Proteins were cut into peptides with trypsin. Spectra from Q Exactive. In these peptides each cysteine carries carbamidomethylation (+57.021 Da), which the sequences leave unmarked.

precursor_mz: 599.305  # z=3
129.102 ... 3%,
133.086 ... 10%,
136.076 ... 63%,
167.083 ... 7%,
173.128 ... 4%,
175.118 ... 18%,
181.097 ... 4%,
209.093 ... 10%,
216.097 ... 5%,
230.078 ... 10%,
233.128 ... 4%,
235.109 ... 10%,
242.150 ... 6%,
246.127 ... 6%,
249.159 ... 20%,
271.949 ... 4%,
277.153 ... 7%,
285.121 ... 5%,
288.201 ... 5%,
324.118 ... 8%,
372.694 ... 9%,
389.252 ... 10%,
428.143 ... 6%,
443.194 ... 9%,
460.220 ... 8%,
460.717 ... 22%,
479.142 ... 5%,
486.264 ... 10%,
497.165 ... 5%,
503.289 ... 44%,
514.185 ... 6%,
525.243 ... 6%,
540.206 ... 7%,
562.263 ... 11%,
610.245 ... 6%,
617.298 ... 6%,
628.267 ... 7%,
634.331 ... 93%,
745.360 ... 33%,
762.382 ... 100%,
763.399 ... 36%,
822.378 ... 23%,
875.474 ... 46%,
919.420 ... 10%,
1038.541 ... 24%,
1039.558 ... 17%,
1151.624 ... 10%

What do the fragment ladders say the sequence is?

The precursor at m/z 599.305, charge 3+, has a neutral mass of 1794.893 Da.

Stepping through the y ions from the C-terminus, beginning from water plus a proton (19.018):
y1 175.118: +156.100 = R
y2 288.201: +113.083 = L/I
y3 389.252: +101.051 = T
y4 503.289: +114.037 = N
y5 634.331: +131.042 = M
y6 762.382: +128.051 = Q
y7 875.474: +113.092 = L/I
y8 1038.541: +163.067 = Y
y9 1151.624: +113.083 = L/I
The gap from the last y ion to the whole peptide (MH+) is 644.28, which corresponds to an unread stretch

Reading, N- to C-terminus: [gap 644.28]LYLQMNTLR (unresolved stretches are given as masses). Any L could be I.

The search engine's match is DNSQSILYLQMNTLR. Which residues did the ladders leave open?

644.28: DNSQSI, 644.277 by calculation
Total: 1794.893 Da calculated, 1794.893 Da from the precursor.

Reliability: confident
Interpreted peaks: 175.118 y1 | 288.201 y2 | 389.252 y3 | 503.289 y4 | 634.331 y5 | 762.382 y6 | 875.474 y7 | 1038.541 y8 | 1151.624 y9 | 230.078 b2 | 486.264 y4-NH3 | 617.298 y5-NH3 | 745.360 y6-NH3 | 372.694 y6-H2O^2 | 428.143 b4-NH3 | 514.185 b5-H2O | 628.267 b6-NH3 | 216.097 int(SQ) | 242.150 int(LQ) | 249.159 int(LY-CO) | 277.153 int(LY) | 460.220 int(MNTL) | 136.076 Imm-Y